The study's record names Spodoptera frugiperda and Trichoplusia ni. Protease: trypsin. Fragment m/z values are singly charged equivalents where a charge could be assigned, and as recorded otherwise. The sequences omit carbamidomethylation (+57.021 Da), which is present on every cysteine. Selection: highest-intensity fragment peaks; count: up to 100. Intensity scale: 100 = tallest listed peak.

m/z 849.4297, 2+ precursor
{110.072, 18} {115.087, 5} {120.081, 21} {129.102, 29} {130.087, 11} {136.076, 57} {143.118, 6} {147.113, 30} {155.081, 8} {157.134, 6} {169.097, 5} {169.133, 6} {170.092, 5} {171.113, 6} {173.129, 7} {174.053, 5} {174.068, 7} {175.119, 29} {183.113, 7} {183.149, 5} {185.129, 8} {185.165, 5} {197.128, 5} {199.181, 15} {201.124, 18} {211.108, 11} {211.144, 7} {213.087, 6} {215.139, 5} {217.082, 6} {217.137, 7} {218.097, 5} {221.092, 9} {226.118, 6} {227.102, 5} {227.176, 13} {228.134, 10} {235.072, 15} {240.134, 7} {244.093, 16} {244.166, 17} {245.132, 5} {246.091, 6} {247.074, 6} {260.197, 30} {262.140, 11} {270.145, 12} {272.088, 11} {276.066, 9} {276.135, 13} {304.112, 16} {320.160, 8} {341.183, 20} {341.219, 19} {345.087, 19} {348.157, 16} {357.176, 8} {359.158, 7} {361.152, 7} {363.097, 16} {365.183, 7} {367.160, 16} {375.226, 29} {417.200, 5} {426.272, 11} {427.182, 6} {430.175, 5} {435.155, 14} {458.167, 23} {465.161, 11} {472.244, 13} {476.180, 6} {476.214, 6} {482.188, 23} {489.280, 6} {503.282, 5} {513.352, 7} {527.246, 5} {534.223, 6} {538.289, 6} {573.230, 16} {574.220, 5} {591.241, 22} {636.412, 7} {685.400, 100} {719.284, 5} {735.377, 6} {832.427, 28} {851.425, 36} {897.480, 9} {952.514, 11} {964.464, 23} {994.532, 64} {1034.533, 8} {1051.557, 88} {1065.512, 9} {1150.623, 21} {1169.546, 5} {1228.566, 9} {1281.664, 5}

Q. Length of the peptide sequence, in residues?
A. Its length is 16 residues.

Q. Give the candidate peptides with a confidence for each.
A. ISTDMVGPPDPVSNLR (confident, 99%)

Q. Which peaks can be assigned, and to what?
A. 685.400 is y6; 1051.557 is y10; 994.532 is y9; 175.119 is y1; 1150.623 is y11; 201.124 is b2; 367.160 is int. GPPD; 304.112 is int. STD; 435.155 is int. STDM; 897.480 is y8; 1034.533 is y10-NH3; 173.129 is a2; 183.113 is b2-H2O; 489.280 is y4; 1281.664 is y12; 417.200 is b4

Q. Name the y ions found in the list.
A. y1, y4, y6, y8, y9, y10, y11 and y12.

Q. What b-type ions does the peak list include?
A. b2 and b4.